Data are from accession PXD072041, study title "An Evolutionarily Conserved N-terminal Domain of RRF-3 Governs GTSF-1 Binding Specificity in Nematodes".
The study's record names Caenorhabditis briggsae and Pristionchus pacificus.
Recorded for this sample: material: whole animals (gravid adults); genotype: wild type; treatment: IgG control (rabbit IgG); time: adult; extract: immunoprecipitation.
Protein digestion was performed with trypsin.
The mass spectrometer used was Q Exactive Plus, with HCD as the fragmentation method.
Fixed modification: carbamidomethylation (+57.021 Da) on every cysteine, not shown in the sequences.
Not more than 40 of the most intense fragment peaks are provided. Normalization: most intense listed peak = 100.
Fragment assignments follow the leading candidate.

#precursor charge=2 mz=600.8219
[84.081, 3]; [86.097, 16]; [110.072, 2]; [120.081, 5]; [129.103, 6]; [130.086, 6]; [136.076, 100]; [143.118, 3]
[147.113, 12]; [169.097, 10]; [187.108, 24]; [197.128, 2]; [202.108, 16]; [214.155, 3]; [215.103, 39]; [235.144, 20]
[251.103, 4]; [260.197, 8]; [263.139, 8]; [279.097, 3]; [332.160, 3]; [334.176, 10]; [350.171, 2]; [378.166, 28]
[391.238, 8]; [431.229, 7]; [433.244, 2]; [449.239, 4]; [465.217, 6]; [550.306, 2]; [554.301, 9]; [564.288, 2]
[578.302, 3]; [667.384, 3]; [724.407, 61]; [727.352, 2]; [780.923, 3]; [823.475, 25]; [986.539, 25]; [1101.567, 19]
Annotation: {"y1 +K": 147.11, "y2 +I": 260.20, "y3 +M": 391.24, "y4 +Y": 554.30, "y5 +L": 667.38, "y6 +G": 724.41, "y7 +V": 823.48, "y8 +Y": 986.54, "y9 +D": 1101.57, "b2 +VD": 215.10, "b3 +Y": 378.17, "y1-H2O": 129.10, "y1-NH3": 130.09, "a2": 187.11, "a3": 350.17, "int(YV-CO)": 235.14, "int(DY-CO)": 251.10, "int(YV)": 263.14, "int(DY)": 279.10, "int(GLY)": 334.18, "int(YVGL)": 433.24, "int(GLYM)": 465.22, "K-NH3 immonium": 84.08, "L/I immonium": 86.10, "Y immonium": 136.08}
First choice: VDYVGLYMIK, high
Calculated monoisotopic mass: 1199.6260 Da | Precursor mass error: +2.7 ppm | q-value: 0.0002 | Source protein: Uncharacterized protein (WBGene00104946, A0A8R1YFW3) | Residues: 3534-3543